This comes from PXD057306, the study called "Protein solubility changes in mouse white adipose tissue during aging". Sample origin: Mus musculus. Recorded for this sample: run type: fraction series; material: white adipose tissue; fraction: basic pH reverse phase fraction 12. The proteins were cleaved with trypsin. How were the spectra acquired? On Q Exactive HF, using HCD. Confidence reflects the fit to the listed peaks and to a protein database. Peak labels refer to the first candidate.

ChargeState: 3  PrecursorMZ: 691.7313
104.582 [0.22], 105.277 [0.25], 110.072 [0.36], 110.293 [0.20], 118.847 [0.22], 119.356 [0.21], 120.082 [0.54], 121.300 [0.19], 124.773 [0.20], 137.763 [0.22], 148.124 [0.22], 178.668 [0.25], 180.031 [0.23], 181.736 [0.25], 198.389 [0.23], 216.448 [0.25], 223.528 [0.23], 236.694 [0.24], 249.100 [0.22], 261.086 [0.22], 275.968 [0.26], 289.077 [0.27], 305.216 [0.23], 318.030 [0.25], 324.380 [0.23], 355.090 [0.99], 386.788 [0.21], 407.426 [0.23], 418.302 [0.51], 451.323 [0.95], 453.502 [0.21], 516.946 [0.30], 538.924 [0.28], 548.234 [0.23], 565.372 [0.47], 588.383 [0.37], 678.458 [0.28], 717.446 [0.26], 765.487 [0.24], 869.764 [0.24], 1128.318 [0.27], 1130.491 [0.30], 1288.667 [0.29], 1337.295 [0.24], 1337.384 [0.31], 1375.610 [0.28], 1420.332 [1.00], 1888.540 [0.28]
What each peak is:
imm(H)	110.072
imm(F)	120.082
whole tag	305.216
b1	418.302
y1	451.323
b2	565.372
y2	588.383
b3	678.458
b4	765.487
Best hit: (tmtpro)-LFLSFSGSDVQHK(tmtpro)
Chance of being right: 99%
Modified residues: a TMTpro tag on the N-terminus and a TMTpro tag on K13
Formula: C83[13C]14H151N19[15N]4O26
Monoisotopic mass: 2072.1552 Da
Precursor error: +8.1 ppm
Species: Mus musculus
Neutral mass: 2072.172 Da
Order not shown by the fragments: F5-Q11